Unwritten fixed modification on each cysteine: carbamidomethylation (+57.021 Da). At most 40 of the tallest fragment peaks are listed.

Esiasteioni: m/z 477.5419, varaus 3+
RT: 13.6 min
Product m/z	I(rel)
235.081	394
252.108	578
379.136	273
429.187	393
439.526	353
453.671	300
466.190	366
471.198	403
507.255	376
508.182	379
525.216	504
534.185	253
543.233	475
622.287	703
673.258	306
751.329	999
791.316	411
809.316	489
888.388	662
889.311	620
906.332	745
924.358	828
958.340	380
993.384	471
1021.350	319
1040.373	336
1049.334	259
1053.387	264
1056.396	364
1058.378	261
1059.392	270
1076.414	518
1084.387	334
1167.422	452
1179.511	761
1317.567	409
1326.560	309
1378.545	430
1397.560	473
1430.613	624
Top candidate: NHGSFHEDCTVK
Reliability: confident
Close rivals: -
Order taken from the database: G3-F5, T10-K12
Identified fragments:
- 507.255: y4
- 622.287: y5
- 751.329: y6
- 888.388: y7
- 1179.511: y10
- 439.526: y11^3
- 252.108: b2
- 543.233: b5
- 924.358: b8
- 1084.387: b9
- 235.081: b2-NH3
- 379.136: b4-NH3
- 525.216: b5-H2O
- 791.316: b7-H2O
- 534.185: b9-NH3^2
- 1167.422: b10-H2O
- 1056.396: a9
- 1430.613: precursor
- 429.187: internal HGSF

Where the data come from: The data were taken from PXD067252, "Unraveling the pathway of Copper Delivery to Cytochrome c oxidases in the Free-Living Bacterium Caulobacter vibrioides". The sample under study is from Caulobacter vibrioides NA1000. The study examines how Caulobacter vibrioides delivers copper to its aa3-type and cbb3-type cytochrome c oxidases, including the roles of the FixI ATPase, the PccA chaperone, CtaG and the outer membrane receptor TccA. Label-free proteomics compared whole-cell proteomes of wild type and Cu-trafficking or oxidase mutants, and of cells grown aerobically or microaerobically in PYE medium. Sample details: strain: NA1000; material: whole cells. Digestion of the proteins employed trypsin. Instrument = timsTOF Pro.